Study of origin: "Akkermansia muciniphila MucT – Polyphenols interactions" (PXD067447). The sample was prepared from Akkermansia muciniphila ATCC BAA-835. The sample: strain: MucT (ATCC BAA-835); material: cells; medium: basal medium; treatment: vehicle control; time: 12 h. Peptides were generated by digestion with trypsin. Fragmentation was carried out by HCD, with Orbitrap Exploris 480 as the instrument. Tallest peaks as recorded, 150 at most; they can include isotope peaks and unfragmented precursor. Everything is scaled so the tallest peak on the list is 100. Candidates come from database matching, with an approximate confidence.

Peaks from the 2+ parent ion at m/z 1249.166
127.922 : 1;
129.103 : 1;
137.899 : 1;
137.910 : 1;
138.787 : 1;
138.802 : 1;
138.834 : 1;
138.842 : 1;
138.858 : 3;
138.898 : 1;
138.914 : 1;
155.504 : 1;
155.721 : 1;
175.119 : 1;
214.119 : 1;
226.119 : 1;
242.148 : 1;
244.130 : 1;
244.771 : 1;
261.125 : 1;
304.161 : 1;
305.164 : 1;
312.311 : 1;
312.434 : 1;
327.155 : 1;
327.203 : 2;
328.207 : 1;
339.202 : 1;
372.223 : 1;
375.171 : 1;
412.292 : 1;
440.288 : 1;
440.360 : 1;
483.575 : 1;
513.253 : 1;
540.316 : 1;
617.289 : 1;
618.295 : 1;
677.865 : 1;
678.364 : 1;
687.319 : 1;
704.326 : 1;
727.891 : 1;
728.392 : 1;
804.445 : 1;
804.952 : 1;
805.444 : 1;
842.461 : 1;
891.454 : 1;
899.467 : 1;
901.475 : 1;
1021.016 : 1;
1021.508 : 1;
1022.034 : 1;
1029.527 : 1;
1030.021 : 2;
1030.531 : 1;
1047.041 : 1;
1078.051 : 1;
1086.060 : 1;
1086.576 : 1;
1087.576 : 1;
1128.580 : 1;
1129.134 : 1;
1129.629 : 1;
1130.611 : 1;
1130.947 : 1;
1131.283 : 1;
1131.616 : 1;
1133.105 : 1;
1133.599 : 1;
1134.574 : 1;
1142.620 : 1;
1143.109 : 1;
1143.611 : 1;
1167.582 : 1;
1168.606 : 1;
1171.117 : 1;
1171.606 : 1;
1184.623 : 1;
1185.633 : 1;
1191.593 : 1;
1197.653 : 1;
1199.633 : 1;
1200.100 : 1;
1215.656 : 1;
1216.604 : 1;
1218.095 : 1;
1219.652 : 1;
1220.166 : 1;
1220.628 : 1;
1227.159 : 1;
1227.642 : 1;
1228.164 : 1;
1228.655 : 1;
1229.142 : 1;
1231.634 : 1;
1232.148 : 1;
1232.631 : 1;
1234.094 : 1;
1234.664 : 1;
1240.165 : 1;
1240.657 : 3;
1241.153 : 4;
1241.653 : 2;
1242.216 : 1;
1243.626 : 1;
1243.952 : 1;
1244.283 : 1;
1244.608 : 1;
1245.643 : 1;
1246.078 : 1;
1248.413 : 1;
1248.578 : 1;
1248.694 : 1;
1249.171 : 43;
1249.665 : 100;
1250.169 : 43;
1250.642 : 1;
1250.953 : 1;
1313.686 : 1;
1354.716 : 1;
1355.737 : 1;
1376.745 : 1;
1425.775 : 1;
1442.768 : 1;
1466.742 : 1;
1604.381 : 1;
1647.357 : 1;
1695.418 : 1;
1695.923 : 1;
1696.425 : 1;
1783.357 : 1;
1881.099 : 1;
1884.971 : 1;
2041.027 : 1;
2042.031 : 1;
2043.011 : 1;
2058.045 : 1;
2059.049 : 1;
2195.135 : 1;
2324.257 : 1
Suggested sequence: VNLIPYNTVEGLPWKRPSEER (very strong)
Bonds covered: 12 of 20 | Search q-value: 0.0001 | Source protein: Probable dual-specificity RNA methyltransferase RlmN (rlmN, B2UNF2) | Taxon: Akkermansia muciniphila
Annotation: 1249.67 (precursor++ 13C) | 1249.17 (precursor++) | 1250.17 (precursor++ 13C2) | 1241.15 (precursor-NH3++ 13C) | 1240.66 (precursor-NH3++) | 327.20 (b3) | 1241.65 (precursor-NH3++ 13C2) | 1030.02 (y17++ 13C) | 175.12 (y1) | 304.16 (y2) | 1029.53 (y17++) | 214.12 (b2) | 1240.17 (precursor-H2O++) | 617.29 (y5) | 1354.72 (y11) | 1021.02 (y17-NH3++) | 677.87 (y11++) | 1030.53 (y17++ 13C2) | 704.33 (PYNTVE internal) | 440.29 (b4) | 1167.58 (y9-NH3) | 678.36 (y11++ 13C) | 1087.58 (y8) | 305.16 (y2 13C) | 328.21 (b3 13C) | 2042.03 (y17-NH3 13C) | 1133.60 (y19-H2O++) | 1184.62 (y9) | 618.30 (y5 13C) | 1142.62 (y19++) | 2059.05 (y17 13C) | 1086.06 (y18++) | 1185.63 (y9 13C) | 2041.03 (y17-NH3) | 412.29 (a4) | 2058.05 (y17) | 1466.74 (y12-NH3) | 899.47 (y15++) | 1199.63 (y20++) | 901.48 (y7)